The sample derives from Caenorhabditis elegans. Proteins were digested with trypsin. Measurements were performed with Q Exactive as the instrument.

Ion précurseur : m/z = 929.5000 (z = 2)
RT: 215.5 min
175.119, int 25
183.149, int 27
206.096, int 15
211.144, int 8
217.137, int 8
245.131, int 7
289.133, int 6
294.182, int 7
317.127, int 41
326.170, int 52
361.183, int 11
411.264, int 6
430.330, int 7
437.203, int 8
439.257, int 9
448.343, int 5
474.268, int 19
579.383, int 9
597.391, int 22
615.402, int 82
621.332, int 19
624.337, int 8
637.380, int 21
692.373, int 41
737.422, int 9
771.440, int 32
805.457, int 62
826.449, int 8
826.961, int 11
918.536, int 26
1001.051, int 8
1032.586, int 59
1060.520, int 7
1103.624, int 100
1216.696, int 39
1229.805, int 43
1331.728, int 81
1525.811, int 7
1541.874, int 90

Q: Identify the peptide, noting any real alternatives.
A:
#1 MGQPIDIANIIAFLADR [99%]

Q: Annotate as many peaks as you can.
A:
175.119  y1
183.149  int(PI-CO)
211.144  int(PI)
289.133  a3
317.127  b3
326.170  int(PID)
361.183  y3
439.257  int(PIDI)
474.268  y4
621.332  y5
624.337  int(PIDIAN)
692.373  y6
771.440  y14²⁺
805.457  y7
826.961  y15-NH3²⁺
918.536  y8
1032.586  y9
1103.624  y10
1216.696  y11
1331.728  y12
1541.874  y14

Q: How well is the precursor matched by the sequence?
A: Calculated m/z 929.4982 implies an error of +1.9 ppm.